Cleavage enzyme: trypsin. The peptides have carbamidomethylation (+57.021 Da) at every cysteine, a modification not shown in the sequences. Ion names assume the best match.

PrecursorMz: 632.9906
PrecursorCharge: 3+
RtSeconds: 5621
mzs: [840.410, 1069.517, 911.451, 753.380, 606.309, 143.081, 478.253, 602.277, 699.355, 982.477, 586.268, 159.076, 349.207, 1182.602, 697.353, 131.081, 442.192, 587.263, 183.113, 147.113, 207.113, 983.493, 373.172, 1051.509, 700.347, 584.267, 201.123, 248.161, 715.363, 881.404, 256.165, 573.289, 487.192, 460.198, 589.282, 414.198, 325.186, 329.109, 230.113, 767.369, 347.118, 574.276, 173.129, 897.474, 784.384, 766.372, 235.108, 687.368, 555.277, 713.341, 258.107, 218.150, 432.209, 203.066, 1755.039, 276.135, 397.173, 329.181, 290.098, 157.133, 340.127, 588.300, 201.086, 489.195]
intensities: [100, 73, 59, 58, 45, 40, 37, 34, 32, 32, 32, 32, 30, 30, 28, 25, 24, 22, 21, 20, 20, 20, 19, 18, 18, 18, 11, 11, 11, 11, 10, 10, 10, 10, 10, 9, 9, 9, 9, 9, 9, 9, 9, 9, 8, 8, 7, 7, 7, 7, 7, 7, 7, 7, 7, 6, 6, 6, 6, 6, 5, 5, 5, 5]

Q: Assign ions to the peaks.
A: 147.11 y1 +K, 248.16 y2 +T, 349.21 y3 +T, 478.25 y4 +E, 606.31 y5 +Q, 753.38 y6 +F, 840.41 y7 +S, 911.45 y8 +A, 982.48 y9 +A, 1069.52 y10 +S, 1182.60 y11 +I, 143.08 b2 +AA, 256.17 b3 +I, 602.28 b7, 715.36 b8 +I, 588.30 y5-H2O, 589.28 y5-NH3, 1051.51 y10-H2O, 784.38 y15-NH3^2, 584.27 b7-H2O, 697.35 b8-H2O, 897.47 b10-H2O, 687.37 a8, 131.08 SA-CO internal, 159.08 SA internal, 173.13 SI-CO internal, 183.11 SI-H2O internal, 201.12 SI internal, 207.11 SF-CO internal, 230.11 SAA internal, 235.11 SF internal, 258.11 QE internal, 276.14 FQ internal, 290.10 SDS internal, 329.18 AIGS internal, 347.12 GSDS internal, 373.17 IGSD internal

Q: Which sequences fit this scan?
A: {"AAIGSDSIISAASFQETTK": 0.99}
Probable co-eluting peptide: DSHFVILAEDGNTFEAK (3+, m/z 631.64): 203.07 b2, 218.15 y2, 340.13 b3, 487.19 b4, 766.37 y7, 881.40 y8